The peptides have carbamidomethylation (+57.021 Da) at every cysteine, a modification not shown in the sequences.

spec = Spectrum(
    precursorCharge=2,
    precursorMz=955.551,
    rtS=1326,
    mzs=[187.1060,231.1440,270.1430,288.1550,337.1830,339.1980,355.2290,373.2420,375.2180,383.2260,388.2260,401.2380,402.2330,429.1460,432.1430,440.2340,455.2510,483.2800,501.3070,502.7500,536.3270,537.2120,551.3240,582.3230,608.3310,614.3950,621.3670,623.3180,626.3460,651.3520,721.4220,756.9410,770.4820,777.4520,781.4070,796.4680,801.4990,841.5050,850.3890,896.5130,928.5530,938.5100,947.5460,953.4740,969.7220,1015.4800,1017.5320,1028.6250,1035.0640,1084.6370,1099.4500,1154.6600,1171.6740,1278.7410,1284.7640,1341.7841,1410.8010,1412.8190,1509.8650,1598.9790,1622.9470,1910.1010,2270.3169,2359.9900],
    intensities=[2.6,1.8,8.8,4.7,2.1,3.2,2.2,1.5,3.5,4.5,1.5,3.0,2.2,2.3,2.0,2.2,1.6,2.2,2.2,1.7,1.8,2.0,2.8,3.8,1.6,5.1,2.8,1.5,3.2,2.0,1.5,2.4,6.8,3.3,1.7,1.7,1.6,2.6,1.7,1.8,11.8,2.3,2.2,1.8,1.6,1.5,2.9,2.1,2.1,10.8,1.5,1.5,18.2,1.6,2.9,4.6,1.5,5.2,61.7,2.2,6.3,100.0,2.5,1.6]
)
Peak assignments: prec 1910.1010, y17 1509.8650, y13 1171.6740, y10 928.5530, y12 1084.6370, b3-H2O 270.1430, y8 770.4820, y18 1622.9470, y16 1412.8190, y6 614.3950, b3 288.1550, y15 1341.7841, b4-H2O 383.2260, internal-LPAG 339.1980, b7 626.3460, b4 401.2380, y14 1284.7640, b6-H2O 551.3240, b2 187.1060, y9 841.5050, y5 501.3070, b7-H2O 608.3310, a4 373.2420, y13-NH3 1154.6600, y4 388.2260, b8-H2O 721.4220
Potential peptides:
1. SVTLPAGLSGVSAGVLLGVGR [firm]
PTMs: none; Calculated mass: 1909.0997 Da; Matched intensity: 78%; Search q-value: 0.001; Species: Halobacterium salinarum; Observed mass: 1909.087 Da

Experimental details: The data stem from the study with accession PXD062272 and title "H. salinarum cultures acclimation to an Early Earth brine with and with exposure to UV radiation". Species sampled: Halobacterium salinarum NRC-1. Recorded for this sample: strain: NRC-1; material: cell envelope extract; extract: cell envelope proteins, tryptic digest. Peptides were generated by digestion with trypsin. For these measurements the instrument was maXis.